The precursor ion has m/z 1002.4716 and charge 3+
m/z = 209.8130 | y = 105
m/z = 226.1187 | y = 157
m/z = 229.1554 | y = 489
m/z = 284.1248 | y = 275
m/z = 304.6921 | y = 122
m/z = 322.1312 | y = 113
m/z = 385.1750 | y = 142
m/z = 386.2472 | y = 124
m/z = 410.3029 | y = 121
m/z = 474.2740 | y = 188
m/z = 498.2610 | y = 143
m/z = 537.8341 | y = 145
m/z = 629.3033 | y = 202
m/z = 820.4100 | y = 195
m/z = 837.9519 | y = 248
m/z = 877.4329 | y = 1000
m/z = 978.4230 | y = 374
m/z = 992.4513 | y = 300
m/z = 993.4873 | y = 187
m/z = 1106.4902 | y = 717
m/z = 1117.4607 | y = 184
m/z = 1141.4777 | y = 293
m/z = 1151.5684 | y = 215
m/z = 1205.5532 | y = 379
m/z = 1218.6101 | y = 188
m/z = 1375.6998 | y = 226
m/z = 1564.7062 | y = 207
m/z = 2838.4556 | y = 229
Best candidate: PADTIMFSDYLMGSTGLVNDGPFTNWR, probability 90%
Mods: none
Elemental formula: C134H197N33O42S2
Calculated monoisotopic mass: 3004.3735 Da
Precursor mass error: +6.5 ppm
Share of listed intensity explained: 58%
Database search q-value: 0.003
Ion assignments:
b3 284.1248
b4 385.1750
b5 498.2610
b6 629.3033
y6 820.4100
y7 877.4329
b9 978.4230
y8 992.4513
y9 1106.4902
b10 1141.4777
y10 1205.5532
y12 1375.6998

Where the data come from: The enzyme used for digestion was trypsin. The fragments were produced by HCD.